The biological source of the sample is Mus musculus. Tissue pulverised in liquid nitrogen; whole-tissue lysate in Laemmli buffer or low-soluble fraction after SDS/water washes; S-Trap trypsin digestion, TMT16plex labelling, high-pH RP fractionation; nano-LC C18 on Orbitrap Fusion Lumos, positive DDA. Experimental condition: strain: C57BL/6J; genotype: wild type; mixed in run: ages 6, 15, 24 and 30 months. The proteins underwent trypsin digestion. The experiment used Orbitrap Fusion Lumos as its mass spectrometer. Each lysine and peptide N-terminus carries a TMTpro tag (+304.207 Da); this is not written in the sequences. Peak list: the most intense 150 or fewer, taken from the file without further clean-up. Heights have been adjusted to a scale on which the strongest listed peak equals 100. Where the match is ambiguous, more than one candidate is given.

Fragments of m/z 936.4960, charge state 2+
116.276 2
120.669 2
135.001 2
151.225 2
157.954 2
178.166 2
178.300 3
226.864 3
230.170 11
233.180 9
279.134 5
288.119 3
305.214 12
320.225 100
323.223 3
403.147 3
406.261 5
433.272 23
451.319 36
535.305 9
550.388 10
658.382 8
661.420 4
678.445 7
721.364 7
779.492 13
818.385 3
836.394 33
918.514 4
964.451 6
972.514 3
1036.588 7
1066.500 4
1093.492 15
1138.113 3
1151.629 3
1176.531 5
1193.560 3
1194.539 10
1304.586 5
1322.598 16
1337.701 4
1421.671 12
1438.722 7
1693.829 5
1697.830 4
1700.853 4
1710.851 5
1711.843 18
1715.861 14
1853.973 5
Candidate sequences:
1) ETGEDQETQVK | secure
Mods: only the fixed ones | Calculated mass: 1870.9769 Da | Precursor error: +0.3 ppm | Bonds covered: 9 of 10 | Protein match: GTPase IMAP family member 8 (Gimap8, Q75N62) | Location: 642-652 | Residues whose order the peaks leave open: G3-E4
Peak labels: int. TGE (288.119) | cleaved tag (305.214) | int. TGED (403.147) | a1 (406.261) | y1 (451.319) | b2 (535.305) | y2 (550.388) | y3-17 (661.420) | y3 (678.445) | b4 (721.364) | y4 (779.492) | b5-18 (818.385) | b5 (836.394) | b6 (964.451) | y6 (1036.588) | b7 (1093.492) | y7 (1151.629) | b8-18 (1176.531) | b8 (1194.539) | b9-18 (1304.586) | b9 (1322.598) | b10 (1421.671) | y10 (1438.722)